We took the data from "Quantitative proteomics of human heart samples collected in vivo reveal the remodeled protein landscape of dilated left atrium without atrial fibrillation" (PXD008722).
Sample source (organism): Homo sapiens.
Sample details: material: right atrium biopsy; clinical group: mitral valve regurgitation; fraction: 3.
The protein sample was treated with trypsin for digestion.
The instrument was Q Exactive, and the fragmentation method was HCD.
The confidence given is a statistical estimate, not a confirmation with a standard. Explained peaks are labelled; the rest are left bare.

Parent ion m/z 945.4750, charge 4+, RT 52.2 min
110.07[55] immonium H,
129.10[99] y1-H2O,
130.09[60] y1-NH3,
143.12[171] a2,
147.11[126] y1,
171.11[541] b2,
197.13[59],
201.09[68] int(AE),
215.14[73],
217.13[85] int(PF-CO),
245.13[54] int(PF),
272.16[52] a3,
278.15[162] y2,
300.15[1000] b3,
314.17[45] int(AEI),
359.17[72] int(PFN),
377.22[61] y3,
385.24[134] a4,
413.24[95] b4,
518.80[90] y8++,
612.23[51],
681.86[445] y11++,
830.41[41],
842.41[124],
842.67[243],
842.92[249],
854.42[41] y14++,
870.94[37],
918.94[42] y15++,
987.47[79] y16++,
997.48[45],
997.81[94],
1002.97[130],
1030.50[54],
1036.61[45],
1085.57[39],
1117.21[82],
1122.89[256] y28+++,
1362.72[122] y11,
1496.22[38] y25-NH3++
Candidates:
1. VAEIPFNSTNKYQLSIHETEDPNDNRYLLVMK (highly likely, 90%)
Mods: none | Elemental formula: C167H260N44O54S | Explained intensity: 75% | Bonds covered: 11 of 31 | Source protein: Sodium/potassium-transporting ATPase subunit alpha-3 (ATP1A3, P13637) | Observed mass: 3777.871 Da